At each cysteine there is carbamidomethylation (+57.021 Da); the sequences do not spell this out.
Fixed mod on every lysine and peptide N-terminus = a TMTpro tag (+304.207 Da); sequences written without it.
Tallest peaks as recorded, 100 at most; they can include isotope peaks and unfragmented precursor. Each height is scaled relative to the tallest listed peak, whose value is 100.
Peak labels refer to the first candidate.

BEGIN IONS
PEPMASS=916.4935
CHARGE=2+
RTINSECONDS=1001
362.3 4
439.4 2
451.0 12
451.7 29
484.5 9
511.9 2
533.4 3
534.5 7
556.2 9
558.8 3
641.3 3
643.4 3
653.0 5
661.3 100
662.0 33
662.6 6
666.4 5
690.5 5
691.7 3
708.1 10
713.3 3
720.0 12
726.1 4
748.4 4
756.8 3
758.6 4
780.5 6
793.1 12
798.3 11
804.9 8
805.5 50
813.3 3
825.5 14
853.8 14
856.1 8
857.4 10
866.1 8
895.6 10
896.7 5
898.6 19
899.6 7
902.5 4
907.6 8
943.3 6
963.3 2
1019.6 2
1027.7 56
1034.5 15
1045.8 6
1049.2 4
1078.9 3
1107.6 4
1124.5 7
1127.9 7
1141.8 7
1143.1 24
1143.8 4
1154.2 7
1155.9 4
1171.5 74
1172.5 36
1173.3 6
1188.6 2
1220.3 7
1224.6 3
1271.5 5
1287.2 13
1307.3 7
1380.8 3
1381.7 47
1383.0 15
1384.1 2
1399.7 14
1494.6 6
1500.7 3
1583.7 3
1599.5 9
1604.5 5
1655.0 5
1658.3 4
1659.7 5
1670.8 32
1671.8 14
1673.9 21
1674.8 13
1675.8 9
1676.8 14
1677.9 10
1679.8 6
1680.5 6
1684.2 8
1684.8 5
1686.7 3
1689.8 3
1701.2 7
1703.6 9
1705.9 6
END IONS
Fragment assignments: 661.3: y3 | 1171.5: b8 | 1027.7: y6 | 805.5: b5 | 1381.7: b10 | 1172.5: b8 isotope | 451.7: y1 | 1034.5: b7 | 1399.7: y9 | 798.3: y4 | 895.6: y5-NH3 | 907.6: precursor-H2O++ | 780.5: y4-H2O | 896.7: y5-NH3 isotope | 690.5: b4 | 902.5: b6-H2O | 362.3: b1 | 533.4: a3 | 643.4: y3-H2O
Best match: GAQEDDNHPLK, probability 0.99
Modified residues: only the fixed ones | Molecular formula: C66[13C]14H128N18[15N]4O26 | Error: +0.2 ppm | Share of listed intensity explained: 44% | Backbone bonds with an ion: 7 of 10 | Protein: Cytochrome P450 2C54 (Cyp2c54, Q6XVG2) | Protein positions: 271-281 | Taxon: Mus musculus | Observed mass: 1830.972 Da | Order not fixed by the main ion series: Q3-E4, D6-N7, P9-L10

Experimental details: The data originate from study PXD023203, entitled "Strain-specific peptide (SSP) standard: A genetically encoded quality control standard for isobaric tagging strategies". Sample origin: Mus musculus. Conditions of this sample: material: liver; mixed channels: liver from 8 mouse strains (129S1/SvImJ, A/J, C57BL/6J, CAST/EiJ, NOD/ShiLtJ, NZO/HlLtJ, PWK/PhJ, WSB/EiJ). Proteolysis was carried out with trypsin. Recorded with CID fragmentation (instrument: Orbitrap Eclipse). Fragment m/z values are accurate only to about 0.5.